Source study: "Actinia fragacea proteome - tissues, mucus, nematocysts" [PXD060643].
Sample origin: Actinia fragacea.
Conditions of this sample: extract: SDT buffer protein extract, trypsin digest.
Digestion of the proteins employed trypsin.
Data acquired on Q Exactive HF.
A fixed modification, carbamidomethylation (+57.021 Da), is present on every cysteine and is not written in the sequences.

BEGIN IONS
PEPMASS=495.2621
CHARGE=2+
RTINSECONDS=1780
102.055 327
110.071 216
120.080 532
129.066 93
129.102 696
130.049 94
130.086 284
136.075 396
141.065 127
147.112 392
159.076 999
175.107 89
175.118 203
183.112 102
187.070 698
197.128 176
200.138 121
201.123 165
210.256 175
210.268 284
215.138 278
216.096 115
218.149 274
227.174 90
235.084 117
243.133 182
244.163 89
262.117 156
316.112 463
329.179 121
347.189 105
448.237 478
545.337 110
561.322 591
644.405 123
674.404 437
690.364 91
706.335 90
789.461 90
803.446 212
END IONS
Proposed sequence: DAELLTEAK 99%
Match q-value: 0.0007
Source protein: Dystrophin-like (LOC116295253, A0A6P8HTY3)
Measured neutral mass: 988.510 Da
Peaks accounted for:
* 102.055 = immonium E
* 129.102 = y1-H2O
* 130.086 = y1-NH3
* 147.112 = y1
* 159.076 = a2
* 187.070 = b2
* 197.128 = int(LT-H2O)
* 200.138 = y2-H2O
* 201.123 = y2-NH3
* 215.138 = int(LT)
* 218.149 = y2
* 227.174 = int(LL)
* 243.133 = int(EL)
* 316.112 = b3
* 329.179 = y3-H2O
* 347.189 = y3
* 448.237 = y4
* 561.322 = y5
* 674.404 = y6
* 803.446 = y7